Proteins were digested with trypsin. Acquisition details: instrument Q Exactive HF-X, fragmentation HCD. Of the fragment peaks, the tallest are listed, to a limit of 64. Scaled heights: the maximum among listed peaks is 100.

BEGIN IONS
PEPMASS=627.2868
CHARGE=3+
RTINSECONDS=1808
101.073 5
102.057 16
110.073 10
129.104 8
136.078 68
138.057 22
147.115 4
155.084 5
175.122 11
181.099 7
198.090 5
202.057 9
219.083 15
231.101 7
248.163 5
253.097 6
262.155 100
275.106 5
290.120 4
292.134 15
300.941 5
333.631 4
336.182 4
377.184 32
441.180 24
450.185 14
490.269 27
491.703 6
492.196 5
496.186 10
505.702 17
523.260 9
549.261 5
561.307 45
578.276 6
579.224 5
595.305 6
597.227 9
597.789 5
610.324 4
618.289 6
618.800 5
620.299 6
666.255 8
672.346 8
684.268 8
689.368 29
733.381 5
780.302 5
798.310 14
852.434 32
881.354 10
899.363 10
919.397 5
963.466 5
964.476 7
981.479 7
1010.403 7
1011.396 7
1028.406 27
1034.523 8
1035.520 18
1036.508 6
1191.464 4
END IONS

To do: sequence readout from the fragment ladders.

The precursor has m/z 627.2868 and charge 3+, which gives a neutral mass of 1878.839 Da.

Beginning at water plus a proton (19.018), read the y ions from the C-terminus:
y1 175.122: +156.104 = R
y2 262.155: +87.033 = S
y3 377.184: +115.029 = tentatively D
y4 490.269: +113.085 = L/I
y5 561.307: +71.038 = A
y6 689.368: +128.061 = Q
y7 852.434: +163.066 = Y
y8 981.479: +129.045 = E
From the last y ion up to MH+: 898.37 = unidentified residues

b ions read from the N-terminal end; the starting point is a proton (1.007):
b2 253.097: +252.090 = perhaps D + H (order unknown)
b4 496.186: +243.089 = perhaps D + Q, or E + N, or G + W (order unknown)
b6 684.268: +188.082 = perhaps S + T (order unknown)
b7 798.310: +114.042 = N
b8 899.363: +101.053 = T
b9 1028.406: +129.043 = E
b10 1191.464: +163.058 = Y

Reading, N- to C-terminus: [252.090][243.089][188.082]NTEYQAL[115.029]SR (unresolved stretches are given as masses). L stands for leucine or isoleucine, which have the same mass.

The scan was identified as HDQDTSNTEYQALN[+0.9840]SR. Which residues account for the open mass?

- HD: calculated 252.086, observed 252.090
- QD: calculated 243.086, observed 243.089
- TS: calculated 188.080, observed 188.082
- N[+0.9840]: calculated 115.027, observed 115.029
Peptide mass: 1878.798 Da (calculated).

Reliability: 99%
Assignments: y1 at 175.122, y2 at 262.155, y3 at 377.184, y4 at 490.269, y5 at 561.307, y6 at 689.368, y7 at 852.434, y8 at 981.479, b2 at 253.097, b4 at 496.186, b6 at 684.268, b7 at 798.310, b8 at 899.363, b8++ at 450.185, b9 at 1028.406, b10 at 1191.464, y6-NH3 at 672.346, y6-H2O++ at 336.182, y8-H2O at 963.466, b5-H2O at 579.224, b6-H2O at 666.255, b6-H2O++ at 333.631, b7-H2O at 780.302, b8-H2O at 881.354, b8-H2O++ at 441.180, b9-H2O at 1010.403, b9-H2O++ at 505.702, internal TE at 231.101, internal YQ at 292.134, imm Q at 101.073, imm E at 102.057, imm H at 110.073, imm Y at 136.078